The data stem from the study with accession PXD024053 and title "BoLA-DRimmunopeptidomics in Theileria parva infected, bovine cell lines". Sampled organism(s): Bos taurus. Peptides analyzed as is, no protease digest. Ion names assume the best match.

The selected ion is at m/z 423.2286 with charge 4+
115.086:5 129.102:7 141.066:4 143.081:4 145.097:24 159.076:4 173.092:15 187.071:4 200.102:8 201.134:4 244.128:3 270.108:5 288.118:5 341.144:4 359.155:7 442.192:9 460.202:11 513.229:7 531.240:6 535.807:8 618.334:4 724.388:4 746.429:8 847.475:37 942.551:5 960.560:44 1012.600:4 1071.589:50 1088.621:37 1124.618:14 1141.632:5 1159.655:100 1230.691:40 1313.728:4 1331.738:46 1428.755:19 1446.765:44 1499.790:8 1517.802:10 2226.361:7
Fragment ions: 115.086 = AA-28 internal, 143.081 = AA internal, 145.097 = a2, 159.076 = AD-28 internal, 173.092 = b2, 187.071 = AD internal, 200.102 = AQ internal, 244.128 = b3, 270.108 = ADT-18 internal, 288.118 = ADT internal, 341.144 = b4-18, 359.155 = b4, 442.192 = b5-18, 460.202 = b5, 513.229 = b6-18, 531.240 = b6, 535.807 = y8-18^2, 618.334 = y4, 746.429 = y5, 847.475 = y6, 942.551 = y7-18, 960.560 = y7, 1071.589 = y8-17, 1088.621 = y8, 1159.655 = y9, 1230.691 = y10, 1313.728 = y11-18, 1331.738 = y11, 1428.755 = y12-18, 1446.765 = y12, 1499.790 = y13-18, 1517.802 = y13
Rank 1: TAADTAAQITKRKWE [99%]
Mods: none; Backbone bonds with an ion: 10 of 14; Measured neutral mass: 1688.885 Da